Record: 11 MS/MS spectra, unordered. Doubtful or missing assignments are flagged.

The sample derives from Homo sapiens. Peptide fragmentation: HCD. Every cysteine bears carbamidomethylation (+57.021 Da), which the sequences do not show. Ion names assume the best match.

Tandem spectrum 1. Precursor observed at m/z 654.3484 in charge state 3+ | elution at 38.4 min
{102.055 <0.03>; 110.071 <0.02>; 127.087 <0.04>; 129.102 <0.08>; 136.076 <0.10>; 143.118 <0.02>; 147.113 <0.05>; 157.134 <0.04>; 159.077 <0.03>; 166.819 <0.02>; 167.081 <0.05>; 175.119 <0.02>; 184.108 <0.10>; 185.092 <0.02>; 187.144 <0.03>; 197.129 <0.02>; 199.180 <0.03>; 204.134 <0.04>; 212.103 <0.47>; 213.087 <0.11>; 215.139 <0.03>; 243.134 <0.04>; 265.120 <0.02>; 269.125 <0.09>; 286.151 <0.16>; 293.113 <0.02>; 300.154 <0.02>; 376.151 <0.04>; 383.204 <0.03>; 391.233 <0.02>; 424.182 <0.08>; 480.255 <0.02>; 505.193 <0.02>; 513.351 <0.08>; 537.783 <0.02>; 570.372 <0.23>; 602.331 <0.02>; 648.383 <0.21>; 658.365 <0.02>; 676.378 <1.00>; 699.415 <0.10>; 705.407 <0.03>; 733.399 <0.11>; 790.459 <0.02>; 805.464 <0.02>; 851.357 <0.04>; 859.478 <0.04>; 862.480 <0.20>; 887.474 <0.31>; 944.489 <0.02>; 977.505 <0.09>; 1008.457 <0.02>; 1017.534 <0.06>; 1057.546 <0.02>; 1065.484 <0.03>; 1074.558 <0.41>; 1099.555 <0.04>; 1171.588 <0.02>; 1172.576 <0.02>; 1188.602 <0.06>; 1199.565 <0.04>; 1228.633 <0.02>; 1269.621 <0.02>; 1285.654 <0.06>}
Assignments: 204.134 [y2], 570.372 [y5], 699.415 [y6], 862.480 [y7], 977.505 [y8], 1074.558 [y9], 537.783 [y9^2], 1188.602 [y10], 1285.654 [y11], 286.151 [b2], 383.204 [b3], 480.255 [b4], 676.378 [b6], 887.474 [b8], 1099.555 [b10], 269.125 [b2-17], 658.365 [b6-18], 102.055 [a1], 648.383 [a6], 859.478 [a8], 184.108 [internal-PN-28], 185.092 [internal-PD-28], 197.129 [internal-PV], 212.103 [internal-PN], 213.087 [internal-PD], 265.120 [internal-YE-28], 293.113 [internal-YE], 376.151 [internal-PDY], 391.233 [internal-PPPV], 424.182 [internal-PNPD], 505.193 [internal-PDYE], 602.331 [internal-PPPVPN], 136.076 [imm(Y)]
Matches:
- ERPPPVPNPDYEPIRKG (prob. 0.99)

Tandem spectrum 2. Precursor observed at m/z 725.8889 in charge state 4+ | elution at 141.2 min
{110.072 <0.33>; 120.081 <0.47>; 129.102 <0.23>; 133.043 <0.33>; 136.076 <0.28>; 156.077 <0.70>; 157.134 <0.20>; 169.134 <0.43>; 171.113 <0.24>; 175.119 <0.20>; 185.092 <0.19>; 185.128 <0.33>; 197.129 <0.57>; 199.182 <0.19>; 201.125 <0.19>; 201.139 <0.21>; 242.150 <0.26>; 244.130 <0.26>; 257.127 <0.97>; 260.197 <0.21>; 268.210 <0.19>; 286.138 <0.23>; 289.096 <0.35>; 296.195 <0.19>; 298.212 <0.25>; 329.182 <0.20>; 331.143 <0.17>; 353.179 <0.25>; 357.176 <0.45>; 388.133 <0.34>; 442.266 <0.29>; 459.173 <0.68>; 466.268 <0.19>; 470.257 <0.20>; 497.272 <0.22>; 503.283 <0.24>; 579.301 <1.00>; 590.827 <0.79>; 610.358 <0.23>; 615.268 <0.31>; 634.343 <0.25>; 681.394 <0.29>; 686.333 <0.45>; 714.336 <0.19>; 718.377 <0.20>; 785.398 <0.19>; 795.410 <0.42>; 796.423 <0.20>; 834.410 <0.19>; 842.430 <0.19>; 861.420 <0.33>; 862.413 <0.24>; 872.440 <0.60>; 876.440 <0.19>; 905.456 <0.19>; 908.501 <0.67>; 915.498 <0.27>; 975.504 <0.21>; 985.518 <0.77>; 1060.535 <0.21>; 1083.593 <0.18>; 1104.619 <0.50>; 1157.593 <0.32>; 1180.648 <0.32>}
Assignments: 156.077 [y1], 257.127 [y2], 242.150 [y4^2], 681.394 [y6], 915.498 [y8], 1083.593 [y10], 1180.648 [y11], 590.827 [y11^2], 634.343 [y12^2], 795.410 [b7], 908.501 [b8], 503.283 [b9^2], 1104.619 [b10], 289.096 [internal-GAC], 353.179 [internal-SPPA], 110.072 [imm(H)], 120.081 [imm(F)], 133.043 [imm(C(cam))]
Matches:
- IFSHPNVLPVLGACQSPPAPHPTLITH (prob. 0.99)

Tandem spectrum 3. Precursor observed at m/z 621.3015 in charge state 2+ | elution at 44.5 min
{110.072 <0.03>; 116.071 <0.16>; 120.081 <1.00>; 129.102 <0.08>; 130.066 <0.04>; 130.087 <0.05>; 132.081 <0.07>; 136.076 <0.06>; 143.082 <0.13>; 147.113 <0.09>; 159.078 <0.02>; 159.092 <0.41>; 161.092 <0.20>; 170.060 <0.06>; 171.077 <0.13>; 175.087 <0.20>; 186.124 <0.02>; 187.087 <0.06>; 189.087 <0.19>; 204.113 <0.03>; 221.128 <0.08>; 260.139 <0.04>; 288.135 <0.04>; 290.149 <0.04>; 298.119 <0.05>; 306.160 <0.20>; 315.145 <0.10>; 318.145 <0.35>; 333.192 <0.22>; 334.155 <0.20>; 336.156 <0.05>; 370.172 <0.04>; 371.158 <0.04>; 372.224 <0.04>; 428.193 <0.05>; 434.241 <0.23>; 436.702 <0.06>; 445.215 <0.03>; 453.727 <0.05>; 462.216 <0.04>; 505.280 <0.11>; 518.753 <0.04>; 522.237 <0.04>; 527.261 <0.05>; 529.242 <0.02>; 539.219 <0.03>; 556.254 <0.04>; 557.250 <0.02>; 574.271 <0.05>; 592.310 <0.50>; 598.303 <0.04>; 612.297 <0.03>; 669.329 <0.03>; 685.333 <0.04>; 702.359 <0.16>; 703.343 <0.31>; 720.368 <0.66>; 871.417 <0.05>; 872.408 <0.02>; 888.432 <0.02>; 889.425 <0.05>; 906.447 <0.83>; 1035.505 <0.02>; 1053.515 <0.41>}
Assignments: 147.113 [y1], 333.192 [y2], 434.241 [y3], 505.280 [y4], 592.310 [y5], 720.368 [y6], 906.447 [y7], 453.727 [y7^2], 1053.515 [y8], 527.261 [y8^2], 189.087 [b2], 336.156 [b3], 522.237 [b4], 129.102 [y1-18], 130.087 [y1-17], 702.359 [y6-18], 703.343 [y6-17], 888.432 [y7-18], 889.425 [y7-17], 445.215 [y7-17^2], 1035.505 [y8-18], 518.753 [y8-17^2], 171.077 [b2-18], 318.145 [b3-18], 161.092 [a2], 612.297 [prec-18^2], 159.078 [internal-SA], 260.139 [internal-TW-28], 288.135 [internal-TW], 306.160 [internal-FW-28], 315.145 [internal-WQ], 334.155 [internal-FW], 462.216 [internal-FWQ], 120.081 [imm(F)], 159.092 [imm(W)]
Matches:
- STFWQSATWK (prob. 0.99)

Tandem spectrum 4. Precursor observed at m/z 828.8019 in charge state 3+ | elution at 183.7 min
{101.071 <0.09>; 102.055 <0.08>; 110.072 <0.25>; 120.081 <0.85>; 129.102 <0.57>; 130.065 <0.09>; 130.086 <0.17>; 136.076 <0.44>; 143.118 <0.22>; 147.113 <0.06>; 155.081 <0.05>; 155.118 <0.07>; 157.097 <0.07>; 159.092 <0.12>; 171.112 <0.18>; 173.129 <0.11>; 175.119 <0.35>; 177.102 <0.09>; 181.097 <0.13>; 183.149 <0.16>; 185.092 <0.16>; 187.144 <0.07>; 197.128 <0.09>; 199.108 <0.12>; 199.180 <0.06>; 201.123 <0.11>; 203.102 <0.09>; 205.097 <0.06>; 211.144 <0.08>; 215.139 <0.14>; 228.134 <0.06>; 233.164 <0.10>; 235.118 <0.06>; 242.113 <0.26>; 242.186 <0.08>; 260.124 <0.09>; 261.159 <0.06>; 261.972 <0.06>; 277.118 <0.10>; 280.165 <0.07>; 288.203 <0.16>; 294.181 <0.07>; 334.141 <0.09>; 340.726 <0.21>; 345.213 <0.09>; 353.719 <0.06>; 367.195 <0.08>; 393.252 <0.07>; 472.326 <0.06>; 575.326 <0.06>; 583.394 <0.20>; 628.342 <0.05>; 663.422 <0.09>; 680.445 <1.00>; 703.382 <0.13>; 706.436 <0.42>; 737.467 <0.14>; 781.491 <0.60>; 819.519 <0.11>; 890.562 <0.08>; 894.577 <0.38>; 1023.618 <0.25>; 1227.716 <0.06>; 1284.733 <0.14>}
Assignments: 175.119 [y1], 288.203 [y2], 583.394 [y5], 680.445 [y6], 340.726 [y6^2], 781.491 [y7], 894.577 [y8], 1023.618 [y9], 1227.716 [y11], 1284.733 [y12], 242.186 [b2], 575.326 [b5], 703.382 [b6], 663.422 [y6-17], 143.118 [internal-LG-28], 171.112 [internal-LG], 173.129 [internal-TV-28], 177.102 [internal-GF-28], 181.097 [internal-PT-18], 187.144 [internal-IT-28], 197.128 [internal-PV], 199.108 [internal-PT], 201.123 [internal-TV], 205.097 [internal-GF], 215.139 [internal-IT], 228.134 [internal-VQ], 277.118 [internal-FE], 294.181 [internal-PPV], 334.141 [internal-M(ox)SV], 393.252 [internal-PPVV], 101.071 [imm(Q)], 102.055 [imm(E)], 120.081 [imm(F)]
Matches:
- LKM(ox)SVQPTVSLGGFEITPPVVLR (prob. 0.99)

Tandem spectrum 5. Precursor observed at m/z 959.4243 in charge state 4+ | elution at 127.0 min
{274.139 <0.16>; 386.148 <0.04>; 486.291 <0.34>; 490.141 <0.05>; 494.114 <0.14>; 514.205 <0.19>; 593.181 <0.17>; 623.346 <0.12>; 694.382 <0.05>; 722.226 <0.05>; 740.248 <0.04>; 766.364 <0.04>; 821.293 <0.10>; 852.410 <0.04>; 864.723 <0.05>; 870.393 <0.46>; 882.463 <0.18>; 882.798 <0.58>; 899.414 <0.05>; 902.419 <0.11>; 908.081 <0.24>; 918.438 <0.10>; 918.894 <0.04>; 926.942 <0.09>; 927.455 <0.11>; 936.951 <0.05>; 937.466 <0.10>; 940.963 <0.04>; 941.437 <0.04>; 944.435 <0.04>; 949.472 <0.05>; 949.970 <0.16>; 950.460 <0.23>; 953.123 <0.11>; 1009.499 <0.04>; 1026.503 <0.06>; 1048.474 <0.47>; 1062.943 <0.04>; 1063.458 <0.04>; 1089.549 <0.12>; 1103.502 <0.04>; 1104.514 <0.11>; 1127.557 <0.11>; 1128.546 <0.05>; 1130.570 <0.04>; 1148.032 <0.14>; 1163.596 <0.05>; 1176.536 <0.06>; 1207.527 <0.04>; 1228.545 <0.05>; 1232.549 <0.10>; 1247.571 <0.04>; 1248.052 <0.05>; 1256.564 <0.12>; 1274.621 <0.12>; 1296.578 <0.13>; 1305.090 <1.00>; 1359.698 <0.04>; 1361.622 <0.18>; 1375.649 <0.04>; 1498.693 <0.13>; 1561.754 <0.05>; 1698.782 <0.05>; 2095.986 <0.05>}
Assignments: 486.291 [y4], 623.346 [y5], 694.382 [y6], 1026.503 [y9], 1127.557 [y10], 1274.621 [y11], 1375.649 [y12], 1561.754 [y14], 1698.782 [y15], 2095.986 [y18], 1048.474 [y18^2], 1148.032 [y20^2], 1256.564 [y22^2], 1305.090 [y23^2], 870.393 [y23^3], 1361.622 [y24^2], 908.081 [y24^3], 1103.502 [y19-18^2], 1247.571 [y22-18^2], 1248.052 [y22-17^2], 1296.578 [y23-17^2], 274.139 [internal-SVS], 386.148 [internal-PGCA], 514.205 [internal-PGCAQ]
Matches:
- LCGCYSVSSVLPGCAQPWNHGETFTCTAAHPELK (prob. 0.90)

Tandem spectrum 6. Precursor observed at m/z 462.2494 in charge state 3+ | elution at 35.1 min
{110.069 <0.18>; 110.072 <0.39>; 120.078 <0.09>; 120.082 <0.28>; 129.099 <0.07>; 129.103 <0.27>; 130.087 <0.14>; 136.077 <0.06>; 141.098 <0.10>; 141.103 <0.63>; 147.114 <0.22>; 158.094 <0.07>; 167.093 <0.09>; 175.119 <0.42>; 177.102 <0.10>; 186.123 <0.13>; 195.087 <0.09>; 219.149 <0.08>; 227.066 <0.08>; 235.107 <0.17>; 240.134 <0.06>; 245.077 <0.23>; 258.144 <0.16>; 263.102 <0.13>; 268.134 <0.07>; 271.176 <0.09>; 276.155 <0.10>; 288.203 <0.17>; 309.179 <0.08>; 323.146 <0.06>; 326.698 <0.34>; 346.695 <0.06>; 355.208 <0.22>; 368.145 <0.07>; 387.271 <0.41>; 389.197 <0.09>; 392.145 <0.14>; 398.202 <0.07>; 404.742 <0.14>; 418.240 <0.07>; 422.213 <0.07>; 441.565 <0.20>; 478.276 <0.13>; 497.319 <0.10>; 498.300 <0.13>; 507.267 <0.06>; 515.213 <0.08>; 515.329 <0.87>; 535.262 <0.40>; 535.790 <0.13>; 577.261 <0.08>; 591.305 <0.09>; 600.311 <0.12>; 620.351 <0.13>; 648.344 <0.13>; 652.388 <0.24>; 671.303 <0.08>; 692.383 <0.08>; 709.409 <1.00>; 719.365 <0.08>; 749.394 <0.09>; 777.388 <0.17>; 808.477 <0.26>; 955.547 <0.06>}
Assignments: 175.119 [y1], 288.203 [y2], 387.271 [y3], 515.329 [y4], 652.388 [y5], 326.698 [y5^2], 709.409 [y6], 355.208 [y6^2], 808.477 [y7], 404.742 [y7^2], 955.547 [y8], 478.276 [y8^2], 535.790 [y9^2], 600.311 [y10^2], 186.123 [b2], 577.261 [b5], 158.094 [y1-17], 271.176 [y2-17], 497.319 [y4-18], 498.300 [y4-17], 692.383 [y6-17], 346.695 [y6-17^2], 591.305 [y10-18^2], 167.093 [internal-GH-28], 195.087 [internal-GH], 227.066 [internal-ED-18], 235.107 [internal-DF-28], 240.134 [internal-KE-18], 245.077 [internal-ED], 258.144 [internal-KE], 263.102 [internal-DF], 323.146 [internal-GHQ], 392.145 [internal-EDF], 422.213 [internal-VGHQ], 110.072 [imm(H)], 120.082 [imm(F)]
Matches:
- GKEDFVGHQVLR (prob. 0.99)

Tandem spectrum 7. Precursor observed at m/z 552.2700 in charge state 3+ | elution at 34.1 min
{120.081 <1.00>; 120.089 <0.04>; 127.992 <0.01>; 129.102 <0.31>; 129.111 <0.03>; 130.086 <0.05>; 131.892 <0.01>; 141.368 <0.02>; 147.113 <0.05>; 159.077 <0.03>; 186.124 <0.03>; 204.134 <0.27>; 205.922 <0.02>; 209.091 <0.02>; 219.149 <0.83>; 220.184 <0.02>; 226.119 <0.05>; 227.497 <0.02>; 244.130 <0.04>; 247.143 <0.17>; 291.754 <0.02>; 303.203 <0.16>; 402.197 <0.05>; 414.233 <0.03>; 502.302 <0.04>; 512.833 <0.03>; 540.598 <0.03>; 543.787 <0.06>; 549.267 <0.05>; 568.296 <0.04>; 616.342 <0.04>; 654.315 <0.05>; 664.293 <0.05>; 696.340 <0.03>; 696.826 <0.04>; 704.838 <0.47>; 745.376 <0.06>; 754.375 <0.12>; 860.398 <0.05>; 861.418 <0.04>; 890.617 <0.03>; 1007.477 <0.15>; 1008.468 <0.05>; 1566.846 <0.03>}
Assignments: 147.113 [y1], 204.134 [y2], 303.203 [y3], 502.302 [y5], 616.342 [y6], 745.376 [y7], 1007.477 [y9], 568.296 [y10^2], 654.315 [y12^2], 704.838 [y13^2], 754.375 [y14^2], 247.143 [b2], 129.102 [y1-18], 130.086 [y1-17], 186.124 [y2-18], 414.233 [y4-17], 219.149 [a2], 159.077 [internal-TG], 244.130 [internal-DK], 402.197 [internal-TGDK], 120.081 [imm(F)]
Matches:
- FVTGDKFDENAQVGK (prob. 0.90)

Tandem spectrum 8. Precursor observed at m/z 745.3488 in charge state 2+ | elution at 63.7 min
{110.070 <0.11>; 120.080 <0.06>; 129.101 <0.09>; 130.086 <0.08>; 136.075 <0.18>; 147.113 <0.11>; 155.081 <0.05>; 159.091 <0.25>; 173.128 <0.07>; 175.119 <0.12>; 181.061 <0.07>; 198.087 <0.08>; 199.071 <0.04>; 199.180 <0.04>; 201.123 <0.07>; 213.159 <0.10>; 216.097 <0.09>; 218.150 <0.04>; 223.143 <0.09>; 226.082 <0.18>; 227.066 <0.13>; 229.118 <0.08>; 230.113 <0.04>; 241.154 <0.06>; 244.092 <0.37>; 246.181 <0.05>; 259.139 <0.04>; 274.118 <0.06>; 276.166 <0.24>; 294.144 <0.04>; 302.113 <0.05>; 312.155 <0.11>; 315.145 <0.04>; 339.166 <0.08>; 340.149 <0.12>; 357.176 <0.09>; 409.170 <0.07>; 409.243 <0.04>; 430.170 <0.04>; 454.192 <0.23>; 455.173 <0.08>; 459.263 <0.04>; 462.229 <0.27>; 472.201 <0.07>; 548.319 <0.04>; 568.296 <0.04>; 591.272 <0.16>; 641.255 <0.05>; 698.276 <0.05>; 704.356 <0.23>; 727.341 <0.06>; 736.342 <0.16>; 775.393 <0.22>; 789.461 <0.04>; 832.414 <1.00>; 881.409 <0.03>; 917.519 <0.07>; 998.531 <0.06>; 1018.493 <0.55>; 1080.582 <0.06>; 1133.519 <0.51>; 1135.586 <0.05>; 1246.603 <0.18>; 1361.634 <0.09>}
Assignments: 175.119 [y1], 276.166 [y2], 462.229 [y4], 591.272 [y5], 704.356 [y6], 775.393 [y7], 832.414 [y8], 1018.493 [y9], 1133.519 [y10], 1246.603 [y11], 1361.634 [y12], 244.092 [b2], 357.176 [b3], 472.201 [b4], 259.139 [y2-17], 226.082 [b2-18], 227.066 [b2-17], 339.166 [b3-18], 340.149 [b3-17], 454.192 [b4-18], 455.173 [b4-17], 641.255 [b5-17], 698.276 [b6-17], 881.409 [b8-18], 216.097 [a2], 736.342 [prec-18^2], 201.123 [internal-DI-28], 229.118 [internal-DI], 274.118 [internal-DW-28], 302.113 [internal-DW], 315.145 [internal-WGA], 430.170 [internal-DWGA], 159.091 [imm(W)]
Matches:
- QDIDWGALEGETR (prob. 0.99)

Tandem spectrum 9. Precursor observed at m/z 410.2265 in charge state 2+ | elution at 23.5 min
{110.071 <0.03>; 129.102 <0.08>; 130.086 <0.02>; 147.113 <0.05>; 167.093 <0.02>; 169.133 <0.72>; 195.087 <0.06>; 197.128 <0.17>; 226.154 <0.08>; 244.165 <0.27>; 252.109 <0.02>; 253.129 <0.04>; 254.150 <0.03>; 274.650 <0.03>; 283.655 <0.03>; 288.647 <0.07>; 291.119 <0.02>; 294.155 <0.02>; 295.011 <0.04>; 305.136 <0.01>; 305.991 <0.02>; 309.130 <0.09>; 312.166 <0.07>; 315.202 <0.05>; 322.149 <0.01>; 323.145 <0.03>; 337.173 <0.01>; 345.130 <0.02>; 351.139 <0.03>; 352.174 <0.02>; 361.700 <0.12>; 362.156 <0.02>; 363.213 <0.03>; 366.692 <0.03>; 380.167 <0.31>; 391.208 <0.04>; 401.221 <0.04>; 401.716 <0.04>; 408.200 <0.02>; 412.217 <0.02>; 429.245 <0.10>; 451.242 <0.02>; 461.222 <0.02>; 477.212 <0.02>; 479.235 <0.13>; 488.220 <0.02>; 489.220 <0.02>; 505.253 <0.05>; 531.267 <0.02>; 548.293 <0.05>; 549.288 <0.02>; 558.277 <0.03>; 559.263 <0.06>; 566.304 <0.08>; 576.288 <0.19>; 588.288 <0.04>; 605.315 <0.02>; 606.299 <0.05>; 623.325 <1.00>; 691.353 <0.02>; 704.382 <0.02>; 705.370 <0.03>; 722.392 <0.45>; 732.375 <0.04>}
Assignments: 147.113 [y1], 244.165 [y2], 315.202 [y3], 429.245 [y4], 566.304 [y5], 283.655 [y5^2], 623.325 [y6], 312.166 [y6^2], 722.392 [y7], 361.700 [y7^2], 197.128 [b2], 254.150 [b3], 391.208 [b4], 505.253 [b5], 253.129 [b5^2], 576.288 [b6], 288.647 [b6^2], 337.173 [b7^2], 129.102 [y1-18], 130.086 [y1-17], 412.217 [y4-17], 606.299 [y6-17], 705.370 [y7-17], 488.220 [b5-17], 558.277 [b6-18], 559.263 [b6-17], 169.133 [a2], 226.154 [a3], 363.213 [a4], 548.293 [a6], 401.221 [prec-18^2], 401.716 [prec-17^2], 167.093 [internal-GH-28], 195.087 [internal-GH], 252.109 [internal-HN], 294.155 [internal-VGH], 309.130 [internal-GHN], 323.145 [internal-HNA], 380.167 [internal-GHNA], 408.200 [internal-VGHN], 110.071 [imm(H)]
Matches:
- PVGHNAPK (prob. 0.99)

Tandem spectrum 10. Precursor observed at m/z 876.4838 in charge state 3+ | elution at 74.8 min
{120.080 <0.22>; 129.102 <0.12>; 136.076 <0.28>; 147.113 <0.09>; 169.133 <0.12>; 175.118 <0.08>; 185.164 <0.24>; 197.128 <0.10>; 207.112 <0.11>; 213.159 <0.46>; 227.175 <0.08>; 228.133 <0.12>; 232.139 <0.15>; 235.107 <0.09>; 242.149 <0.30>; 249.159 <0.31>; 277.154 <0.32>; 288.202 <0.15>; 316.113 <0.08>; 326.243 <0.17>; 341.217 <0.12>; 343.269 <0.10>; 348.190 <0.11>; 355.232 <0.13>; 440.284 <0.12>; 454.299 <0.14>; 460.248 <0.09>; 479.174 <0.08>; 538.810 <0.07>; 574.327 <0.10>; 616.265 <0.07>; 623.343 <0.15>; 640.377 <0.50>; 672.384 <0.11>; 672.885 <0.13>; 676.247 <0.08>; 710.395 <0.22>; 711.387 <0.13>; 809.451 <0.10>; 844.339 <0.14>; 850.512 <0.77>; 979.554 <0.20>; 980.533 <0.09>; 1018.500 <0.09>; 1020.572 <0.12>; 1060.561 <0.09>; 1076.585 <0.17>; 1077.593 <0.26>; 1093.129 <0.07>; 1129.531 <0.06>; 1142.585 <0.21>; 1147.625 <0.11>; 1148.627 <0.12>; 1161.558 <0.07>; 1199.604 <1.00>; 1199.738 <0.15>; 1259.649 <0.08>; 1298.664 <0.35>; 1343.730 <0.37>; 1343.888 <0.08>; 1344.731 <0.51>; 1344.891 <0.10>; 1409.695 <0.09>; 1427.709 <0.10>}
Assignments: 175.118 [y1], 232.139 [y2], 640.377 [y6], 850.512 [y8], 979.554 [y9], 623.343 [y6-17], 136.076 [imm(Y)]
Matches:
- QPLM(ox)YVKVLIQVGYEPLPPTIGR (prob. 0.60)
- GIALQLCKAGATVYITGRHLDTLR (prob. 0.10)

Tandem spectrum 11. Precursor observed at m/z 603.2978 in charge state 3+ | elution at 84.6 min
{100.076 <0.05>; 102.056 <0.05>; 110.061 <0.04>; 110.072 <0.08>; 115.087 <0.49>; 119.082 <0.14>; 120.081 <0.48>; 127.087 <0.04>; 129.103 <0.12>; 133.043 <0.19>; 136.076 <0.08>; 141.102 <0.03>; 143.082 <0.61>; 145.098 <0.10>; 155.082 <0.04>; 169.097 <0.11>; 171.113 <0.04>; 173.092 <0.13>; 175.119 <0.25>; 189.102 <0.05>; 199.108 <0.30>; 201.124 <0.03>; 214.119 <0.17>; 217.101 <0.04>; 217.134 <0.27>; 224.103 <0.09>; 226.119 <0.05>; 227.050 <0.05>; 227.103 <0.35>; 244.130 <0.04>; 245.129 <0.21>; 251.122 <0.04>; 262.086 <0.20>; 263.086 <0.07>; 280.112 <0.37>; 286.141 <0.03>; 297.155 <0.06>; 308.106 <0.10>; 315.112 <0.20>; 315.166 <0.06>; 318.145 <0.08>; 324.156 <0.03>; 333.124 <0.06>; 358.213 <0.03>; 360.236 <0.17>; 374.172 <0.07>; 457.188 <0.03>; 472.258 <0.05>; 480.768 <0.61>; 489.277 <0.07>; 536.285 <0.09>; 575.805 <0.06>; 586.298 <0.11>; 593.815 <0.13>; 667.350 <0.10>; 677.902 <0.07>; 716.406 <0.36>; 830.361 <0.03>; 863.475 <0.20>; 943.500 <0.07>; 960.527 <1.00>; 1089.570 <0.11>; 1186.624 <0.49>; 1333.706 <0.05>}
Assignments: 175.119 [y1], 360.236 [y3], 489.277 [y4], 716.406 [y6], 863.475 [y7], 960.527 [y8], 480.768 [y8^2], 1089.570 [y9], 1186.624 [y10], 593.815 [y10^2], 667.350 [y11^2], 143.082 [b2], 214.119 [b3], 315.166 [b4], 586.298 [y5-17], 943.500 [y8-17], 536.285 [y9-18^2], 297.155 [b4-18], 457.188 [b5-18], 115.087 [a2], 145.098 [internal-AT-28], 155.082 [internal-AT-18], 173.092 [internal-AT], 199.108 [internal-PE-28], 217.134 [internal-FP-28], 226.119 [internal-AAT-18], 227.103 [internal-PE], 244.130 [internal-AAT], 245.129 [internal-FP], 262.086 [internal-TC], 280.112 [internal-CF-28], 308.106 [internal-CF], 315.112 [internal-ATC-18], 324.156 [internal-PEP], 333.124 [internal-ATC], 358.213 [internal-PFI], 374.172 [internal-FPE], 472.258 [internal-PFIN], 102.056 [imm(E)], 120.081 [imm(F)], 133.043 [imm(C(cam))]
Matches:
- AAATCFPEPFINEGKR (prob. 0.99)